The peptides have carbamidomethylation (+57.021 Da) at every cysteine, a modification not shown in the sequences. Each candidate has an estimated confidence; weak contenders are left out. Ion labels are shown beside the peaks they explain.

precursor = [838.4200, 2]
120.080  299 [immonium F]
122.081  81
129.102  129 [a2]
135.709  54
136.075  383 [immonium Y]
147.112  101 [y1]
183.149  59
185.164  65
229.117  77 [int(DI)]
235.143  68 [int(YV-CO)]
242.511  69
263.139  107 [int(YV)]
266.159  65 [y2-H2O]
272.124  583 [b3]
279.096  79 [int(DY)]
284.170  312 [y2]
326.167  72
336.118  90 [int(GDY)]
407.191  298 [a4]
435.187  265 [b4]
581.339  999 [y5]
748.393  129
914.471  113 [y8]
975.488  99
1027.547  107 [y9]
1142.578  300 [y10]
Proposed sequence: VGDYVDIFAN(+0.98)PSIHK
Estimated probability: 95%
Mods: deamidation on N10 | Chemical formula: C77H114N18O24 | Calculated monoisotopic mass: 1674.8253 Da | Intensity explained: 87% | Measured neutral mass: 1674.825 Da | Order not fixed by the main ion series: V1-D3, F8-N10, P11-I13

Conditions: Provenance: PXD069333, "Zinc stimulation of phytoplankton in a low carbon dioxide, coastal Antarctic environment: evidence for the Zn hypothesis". The sample: organism: marine phytoplankton community (marine metagenome); material: seawater particulate biomass on GFF filter; setting: coastal Antarctic surface ocean, shipboard incubation; treatment: iron + zinc. The proteins underwent trypsin digestion. The instrument used was Orbitrap Fusion.